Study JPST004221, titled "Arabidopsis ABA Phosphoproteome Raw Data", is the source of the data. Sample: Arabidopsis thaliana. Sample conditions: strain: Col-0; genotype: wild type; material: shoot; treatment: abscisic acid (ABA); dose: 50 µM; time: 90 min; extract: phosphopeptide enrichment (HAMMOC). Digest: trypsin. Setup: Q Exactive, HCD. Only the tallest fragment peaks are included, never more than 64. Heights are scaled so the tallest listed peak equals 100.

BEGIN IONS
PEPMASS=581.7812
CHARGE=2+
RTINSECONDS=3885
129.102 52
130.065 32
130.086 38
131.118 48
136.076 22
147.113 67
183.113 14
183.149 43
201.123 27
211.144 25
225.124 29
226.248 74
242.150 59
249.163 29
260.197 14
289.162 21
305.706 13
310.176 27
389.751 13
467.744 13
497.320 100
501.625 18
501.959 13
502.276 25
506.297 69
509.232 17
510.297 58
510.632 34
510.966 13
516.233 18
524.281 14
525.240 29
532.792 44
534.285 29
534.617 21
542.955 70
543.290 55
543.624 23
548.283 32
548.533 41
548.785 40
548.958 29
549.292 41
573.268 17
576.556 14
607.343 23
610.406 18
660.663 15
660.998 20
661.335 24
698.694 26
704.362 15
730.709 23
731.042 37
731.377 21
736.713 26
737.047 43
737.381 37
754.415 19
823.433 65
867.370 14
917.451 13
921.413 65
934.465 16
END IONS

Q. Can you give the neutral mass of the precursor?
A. Take the m/z, subtract 1.00728, multiply what remains by 2, and you get 1161.548 Da.

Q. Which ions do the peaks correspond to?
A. 147.113 = y1; 310.176 = y2; 506.297 = y4; 607.343 = y5; 754.415 = y6; 921.413 = y7; 525.240 = y8(2+); 242.150 = b2; 129.102 = y1-H2O; 130.086 = y1-NH3; 737.381 = y6-NH3; 823.433 = y7-H3PO4; 516.233 = y8-H2O(2+); 225.124 = b2-NH3; 532.792 = precursor-H3PO4(2+); 573.268 = precursor-NH3(2+); 136.076 = Y immonium

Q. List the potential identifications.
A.
* LQS[Phospho]FTPVYK (prob. 0.99)

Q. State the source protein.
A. Formin-like protein 2 (FH2, O22824), residues 297 to 305 (not unique: other genes encoding it, 1).

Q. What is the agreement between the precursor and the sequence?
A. The error is +0.6 ppm relative to the theoretical m/z of 581.7808.